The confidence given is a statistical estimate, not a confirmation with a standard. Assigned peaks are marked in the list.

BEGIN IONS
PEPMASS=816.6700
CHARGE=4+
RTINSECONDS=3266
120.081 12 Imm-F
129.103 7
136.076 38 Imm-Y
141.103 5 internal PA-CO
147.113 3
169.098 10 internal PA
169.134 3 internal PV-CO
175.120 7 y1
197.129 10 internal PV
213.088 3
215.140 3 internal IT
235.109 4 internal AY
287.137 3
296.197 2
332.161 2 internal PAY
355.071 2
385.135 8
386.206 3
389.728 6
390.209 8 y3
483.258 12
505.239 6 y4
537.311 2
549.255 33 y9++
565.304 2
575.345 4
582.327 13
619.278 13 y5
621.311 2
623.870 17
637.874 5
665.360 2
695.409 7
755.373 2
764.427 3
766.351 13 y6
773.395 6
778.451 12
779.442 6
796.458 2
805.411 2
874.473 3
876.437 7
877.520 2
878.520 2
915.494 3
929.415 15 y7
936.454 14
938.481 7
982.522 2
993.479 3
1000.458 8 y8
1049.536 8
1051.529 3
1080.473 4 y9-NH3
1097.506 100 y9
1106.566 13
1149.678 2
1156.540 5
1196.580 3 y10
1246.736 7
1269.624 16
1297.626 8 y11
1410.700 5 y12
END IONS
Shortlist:
1. MKETAEAYLGQPVKHAVITVPAYFNDSQR: 90%
Mods: none
Intensity explained: 57%
Bond coverage: 11 of 28
Protein: Heat shock 70 kDa protein 6 (HSPA6, P17066)
Protein positions: 129-157
Order taken from the database: M1-V17, S27-Q28

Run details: The sample was taken from Homo sapiens. The digest was prepared with trypsin. Precursor fragmentation: HCD.